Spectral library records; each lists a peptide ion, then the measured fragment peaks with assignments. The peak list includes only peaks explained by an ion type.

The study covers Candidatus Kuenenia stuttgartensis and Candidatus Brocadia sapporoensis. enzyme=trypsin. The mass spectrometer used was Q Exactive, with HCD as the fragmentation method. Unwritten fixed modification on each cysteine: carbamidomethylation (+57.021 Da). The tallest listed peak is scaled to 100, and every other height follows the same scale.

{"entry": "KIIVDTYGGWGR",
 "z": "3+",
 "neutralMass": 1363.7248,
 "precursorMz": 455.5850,
 "ions": [[112.088, 2, "Imm-R-NH3"], [115.051, 2, "internal GG"], [136.076, 100, "Imm-Y"], [158.093, 5, "y1-NH3"], [159.092, 15, "Imm-W"], [169.134, 2, "b3-H2O++"], [175.120, 15, "y1"], [185.166, 5, "internal IV-CO"], [201.102, 6, "y3-NH3++"], [213.161, 3, "internal IV"], [214.193, 2, "a2"], [215.115, 4, "y2-NH3"], [216.116, 2, "internal GW-CO"], [232.141, 11, "y2"], [244.109, 3, "internal GW"], [301.130, 2, "internal GGW"], [355.272, 3, "b3"], [418.221, 6, "y3"], [475.244, 10, "y4"], [515.236, 3, "y5-NH3"], [532.265, 47, "y5"], [569.369, 4, "b5"], [652.410, 4, "b6-H2O"], [670.417, 4, "b6"], [695.329, 6, "y6"]]}
Estimated probability: 99%

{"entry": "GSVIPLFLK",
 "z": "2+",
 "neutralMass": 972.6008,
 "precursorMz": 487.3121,
 "ions": [[70.066, 32, "Imm-P"], [72.082, 45, "Imm-V"], [84.082, 20, "Imm-K-NH3"], [86.097, 100, "Imm-L/I"], [120.081, 19, "Imm-F"], [129.103, 22, "y1-H2O"], [130.087, 8, "y1-NH3"], [145.062, 3, "b2"], [147.114, 11, "y1"], [183.150, 7, "internal IP-CO"], [211.145, 11, "internal IP"], [226.120, 15, "b3-H2O"], [244.131, 5, "b3"], [260.198, 5, "y2"], [358.214, 11, "internal PLF"], [407.268, 4, "y3"], [471.302, 3, "internal IPLF"], [617.406, 10, "y5"]]}
Estimated probability: 99%

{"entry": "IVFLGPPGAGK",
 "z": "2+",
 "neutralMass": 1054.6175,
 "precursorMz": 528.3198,
 "ions": [[84.082, 10, "Imm-K-NH3"], [86.097, 100, "Imm-L/I"], [120.081, 29, "Imm-F"], [127.087, 4, "internal GP-CO"], [129.103, 14, "y1-H2O"], [130.087, 3, "y1-NH3"], [143.118, 3, "internal LG-CO"], [147.113, 4, "y1"], [155.082, 7, "internal GP"], [171.114, 2, "internal LG"], [185.166, 68, "a2"], [213.160, 32, "b2"], [233.166, 14, "internal FL-CO"], [261.160, 5, "internal FL"], [360.230, 6, "b3"], [380.194, 5, "internal PPGAG"], [429.248, 7, "y5"], [526.300, 16, "y6"], [583.324, 22, "y7"], [696.407, 6, "y8"], [843.484, 8, "y9"]]}
Estimated probability: 99%

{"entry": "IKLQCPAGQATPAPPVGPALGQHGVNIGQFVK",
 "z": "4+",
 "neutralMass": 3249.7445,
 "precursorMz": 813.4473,
 "ions": [[226.120, 12, "internal PAG"], [242.151, 8, "internal LQ"], [242.187, 9, "b2"], [246.182, 7, "y2"], [254.151, 6, "internal PVG"], [294.183, 18, "internal PPV"], [351.205, 9, "internal PPVG"], [354.179, 13, "internal PAGQ"], [393.251, 12, "y3"], [402.184, 7, "internal LQC"], [425.218, 7, "internal PAGQA"], [498.773, 6, "b9++"], [519.294, 7, "internal PAPPVG"], [549.810, 7, "y10++"], [578.333, 17, "y5"], [639.026, 57, "y19+++"], [643.359, 12, "b5"], [691.416, 8, "y6"], [782.939, 6, "y15++"], [783.443, 7, "y15++ isotope"], [805.459, 16, "y7"], [811.452, 28, "b7"], [835.453, 17, "b17-NH3++"], [860.980, 11, "y17++"], [909.512, 27, "y18++"], [949.532, 13, "y19-NH3++"], [958.034, 100, "y19++"], [961.551, 21, "y9"], [996.531, 9, "b9"], [1042.078, 7, "y21++"], [1067.575, 11, "b10"], [1098.613, 12, "y10"], [1150.606, 6, "b11-H2O"], [1151.600, 8, "b11-NH3"], [1168.617, 15, "b11"], [1283.702, 11, "y12"], [1336.715, 10, "b13"], [1337.723, 11, "b13 isotope"], [1564.861, 8, "y15"], [1621.880, 9, "y16"]]}
Estimated probability: 99%